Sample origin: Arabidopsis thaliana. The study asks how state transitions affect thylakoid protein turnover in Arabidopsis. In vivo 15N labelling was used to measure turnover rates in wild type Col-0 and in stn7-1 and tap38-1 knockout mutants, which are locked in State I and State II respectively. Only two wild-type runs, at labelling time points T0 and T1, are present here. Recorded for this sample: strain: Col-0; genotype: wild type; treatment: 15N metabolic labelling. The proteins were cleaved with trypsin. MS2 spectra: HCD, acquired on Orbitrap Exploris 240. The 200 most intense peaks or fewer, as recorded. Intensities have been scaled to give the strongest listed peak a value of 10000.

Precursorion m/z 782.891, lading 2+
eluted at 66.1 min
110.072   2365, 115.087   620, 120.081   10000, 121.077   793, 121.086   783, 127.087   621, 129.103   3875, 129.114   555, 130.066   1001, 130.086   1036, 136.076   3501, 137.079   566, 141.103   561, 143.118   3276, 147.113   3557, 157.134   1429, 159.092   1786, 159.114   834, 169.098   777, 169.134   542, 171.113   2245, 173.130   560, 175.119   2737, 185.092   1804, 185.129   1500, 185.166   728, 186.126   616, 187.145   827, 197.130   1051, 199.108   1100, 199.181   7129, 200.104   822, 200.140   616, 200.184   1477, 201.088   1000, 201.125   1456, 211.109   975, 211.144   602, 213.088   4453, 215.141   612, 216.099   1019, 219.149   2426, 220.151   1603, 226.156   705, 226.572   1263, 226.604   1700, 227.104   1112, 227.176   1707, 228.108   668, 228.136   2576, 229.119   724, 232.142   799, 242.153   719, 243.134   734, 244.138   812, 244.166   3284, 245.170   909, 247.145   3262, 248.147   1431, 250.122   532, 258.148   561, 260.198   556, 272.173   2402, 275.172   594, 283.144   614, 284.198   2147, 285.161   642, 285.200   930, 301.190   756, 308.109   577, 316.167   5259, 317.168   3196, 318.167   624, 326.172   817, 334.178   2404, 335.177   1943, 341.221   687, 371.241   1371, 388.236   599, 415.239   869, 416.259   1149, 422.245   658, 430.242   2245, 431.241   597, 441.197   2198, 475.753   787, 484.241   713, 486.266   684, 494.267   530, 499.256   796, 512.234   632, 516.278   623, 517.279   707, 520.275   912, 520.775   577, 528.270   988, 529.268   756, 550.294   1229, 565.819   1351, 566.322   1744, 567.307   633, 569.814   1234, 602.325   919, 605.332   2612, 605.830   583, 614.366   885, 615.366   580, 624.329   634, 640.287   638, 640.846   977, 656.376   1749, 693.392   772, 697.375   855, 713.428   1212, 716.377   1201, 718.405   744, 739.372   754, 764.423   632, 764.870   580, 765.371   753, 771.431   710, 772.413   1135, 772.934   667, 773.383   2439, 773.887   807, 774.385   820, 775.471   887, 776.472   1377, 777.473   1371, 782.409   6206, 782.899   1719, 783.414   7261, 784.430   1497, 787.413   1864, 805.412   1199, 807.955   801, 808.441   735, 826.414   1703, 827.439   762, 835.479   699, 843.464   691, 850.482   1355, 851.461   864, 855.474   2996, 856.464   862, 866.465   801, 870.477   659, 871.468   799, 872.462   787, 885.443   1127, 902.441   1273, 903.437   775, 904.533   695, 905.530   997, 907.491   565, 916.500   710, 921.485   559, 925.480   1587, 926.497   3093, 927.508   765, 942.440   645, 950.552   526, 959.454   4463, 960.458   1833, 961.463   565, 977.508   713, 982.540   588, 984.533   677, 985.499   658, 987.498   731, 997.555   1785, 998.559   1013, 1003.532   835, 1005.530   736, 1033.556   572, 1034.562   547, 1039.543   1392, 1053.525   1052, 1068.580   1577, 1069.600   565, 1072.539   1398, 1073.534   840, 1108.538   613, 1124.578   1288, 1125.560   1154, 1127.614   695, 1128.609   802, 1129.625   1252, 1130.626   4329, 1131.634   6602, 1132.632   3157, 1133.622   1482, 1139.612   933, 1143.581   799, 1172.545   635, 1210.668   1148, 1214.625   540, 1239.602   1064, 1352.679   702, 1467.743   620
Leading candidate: PDLDAQVEFGAFQK 95%
Modifications: none | Theoretical neutral mass: 1563.7569 Da | Matched intensity: 15% | Bond coverage: 11 of 13 | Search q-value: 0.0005 | Protein: Photosystem II CP47 reaction center protein (psbB, P56777) | Location: 484-497 | Protein's organism: Arabidopsis thaliana | Precursor neutral mass: 1563.767 Da | Residues whose order the peaks leave open: P1-D2, G10-A11
Assigned peaks: 147.11 y1 | 275.17 y2 | 422.25 y3 | 550.29 y5 | 697.38 y6 | 826.41 y7 | 925.48 y8 | 1124.58 y10 | 1239.60 y11 | 1352.68 y12 | 213.09 b2 | 326.17 b3 | 441.20 b4 | 512.23 b5 | 739.37 b7 | 129.10 y1-H2O | 130.09 y1-NH3 | 258.15 y2-NH3 | 185.09 a2 | 484.24 a5 | 120.08 imm. F | 121.09 imm. F isotope